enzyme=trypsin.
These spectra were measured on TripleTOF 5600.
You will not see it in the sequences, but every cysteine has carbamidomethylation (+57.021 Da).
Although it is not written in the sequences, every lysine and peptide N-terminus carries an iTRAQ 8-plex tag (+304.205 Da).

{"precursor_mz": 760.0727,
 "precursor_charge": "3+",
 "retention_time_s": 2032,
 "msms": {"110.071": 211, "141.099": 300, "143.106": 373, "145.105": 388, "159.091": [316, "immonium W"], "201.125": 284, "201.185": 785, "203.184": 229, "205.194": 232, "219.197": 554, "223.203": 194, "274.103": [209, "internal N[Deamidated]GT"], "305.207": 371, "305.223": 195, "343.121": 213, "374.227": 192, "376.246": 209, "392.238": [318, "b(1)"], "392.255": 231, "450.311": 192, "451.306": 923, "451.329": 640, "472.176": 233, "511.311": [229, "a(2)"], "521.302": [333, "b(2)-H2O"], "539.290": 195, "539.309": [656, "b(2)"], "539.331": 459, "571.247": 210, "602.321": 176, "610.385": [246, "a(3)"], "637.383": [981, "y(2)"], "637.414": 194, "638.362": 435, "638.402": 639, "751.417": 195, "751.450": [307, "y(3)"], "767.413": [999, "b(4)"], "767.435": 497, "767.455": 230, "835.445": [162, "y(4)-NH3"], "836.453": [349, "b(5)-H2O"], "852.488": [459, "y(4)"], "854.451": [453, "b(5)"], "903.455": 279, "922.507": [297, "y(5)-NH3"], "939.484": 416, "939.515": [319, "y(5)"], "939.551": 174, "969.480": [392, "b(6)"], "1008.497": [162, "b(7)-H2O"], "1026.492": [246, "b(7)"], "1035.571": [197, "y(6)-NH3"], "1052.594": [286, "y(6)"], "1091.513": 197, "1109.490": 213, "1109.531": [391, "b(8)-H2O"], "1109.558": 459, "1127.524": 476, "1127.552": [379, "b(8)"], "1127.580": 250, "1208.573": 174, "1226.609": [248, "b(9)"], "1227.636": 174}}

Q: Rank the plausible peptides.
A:
1) SFVESN[Deamidated]GTVLSTNWK, probability 99%

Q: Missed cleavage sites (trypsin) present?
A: It has none.

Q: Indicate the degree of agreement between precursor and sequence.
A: m/z (calc) = 760.0774; error = -6.1 ppm.

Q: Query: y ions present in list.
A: y2, y3, y4, y5 and y6.

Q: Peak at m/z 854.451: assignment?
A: m/z 854.451, ion b(5), the first 5 residues (SFVES), charge 1+.